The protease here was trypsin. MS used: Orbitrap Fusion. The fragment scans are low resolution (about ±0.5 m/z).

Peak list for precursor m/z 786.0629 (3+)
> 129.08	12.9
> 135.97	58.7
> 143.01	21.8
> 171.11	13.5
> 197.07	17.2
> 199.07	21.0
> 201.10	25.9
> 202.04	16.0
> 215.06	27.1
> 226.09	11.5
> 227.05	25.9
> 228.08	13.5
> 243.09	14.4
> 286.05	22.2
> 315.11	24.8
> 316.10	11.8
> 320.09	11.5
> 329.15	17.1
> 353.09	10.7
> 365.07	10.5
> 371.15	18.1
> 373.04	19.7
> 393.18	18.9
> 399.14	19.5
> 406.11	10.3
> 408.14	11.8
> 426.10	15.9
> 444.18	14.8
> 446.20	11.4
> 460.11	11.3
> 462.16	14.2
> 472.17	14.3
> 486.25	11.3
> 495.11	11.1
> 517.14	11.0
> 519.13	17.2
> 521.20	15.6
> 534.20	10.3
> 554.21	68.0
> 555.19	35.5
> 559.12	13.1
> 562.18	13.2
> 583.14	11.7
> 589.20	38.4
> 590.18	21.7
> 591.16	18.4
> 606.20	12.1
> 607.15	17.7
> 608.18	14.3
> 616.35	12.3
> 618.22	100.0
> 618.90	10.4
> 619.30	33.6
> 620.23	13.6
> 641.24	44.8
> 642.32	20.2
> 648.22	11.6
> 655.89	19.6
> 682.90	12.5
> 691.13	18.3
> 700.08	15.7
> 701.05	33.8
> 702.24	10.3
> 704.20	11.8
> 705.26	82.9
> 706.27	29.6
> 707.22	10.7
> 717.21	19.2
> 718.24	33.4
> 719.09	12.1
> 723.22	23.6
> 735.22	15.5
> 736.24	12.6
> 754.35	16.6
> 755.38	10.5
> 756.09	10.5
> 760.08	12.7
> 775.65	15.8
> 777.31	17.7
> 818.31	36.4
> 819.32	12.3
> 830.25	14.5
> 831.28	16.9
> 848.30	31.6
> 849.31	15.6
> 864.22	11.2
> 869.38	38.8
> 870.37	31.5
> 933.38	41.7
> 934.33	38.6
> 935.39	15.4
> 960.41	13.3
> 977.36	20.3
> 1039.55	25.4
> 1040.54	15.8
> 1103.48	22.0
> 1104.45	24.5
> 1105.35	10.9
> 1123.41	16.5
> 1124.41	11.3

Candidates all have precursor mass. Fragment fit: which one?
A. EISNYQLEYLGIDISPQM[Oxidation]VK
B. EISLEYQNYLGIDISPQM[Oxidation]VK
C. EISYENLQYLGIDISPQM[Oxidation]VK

Answer: A
The counts of b and y ions that match are 16 for A, 12 for B and 14 for C.

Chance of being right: 0.99
Marked peaks:
- y3, 393.18
- y4, 521.20
- y5, 618.22
- y6, 705.26
- y7, 818.31
- y8, 933.38
- y10, 1103.48
- b2, 243.09
- b4, 444.18
- b5, 607.15
- b6, 735.22
- b7, 848.30
- b8, 977.36
- b11^2+, 655.89
- b4-18, 426.10
- b5-18, 589.20
- b6-18, 717.21
- b6-17, 718.24
- b7-17, 831.28
- b9-17, 1123.41
- a2, 215.06
- Imm-Y, 135.97
- y6 M+1, 706.27
- b6-17 M+1, 719.09
- y7 M+1, 819.32
- b7 M+1, 849.31
- b9-17 M+1, 1124.41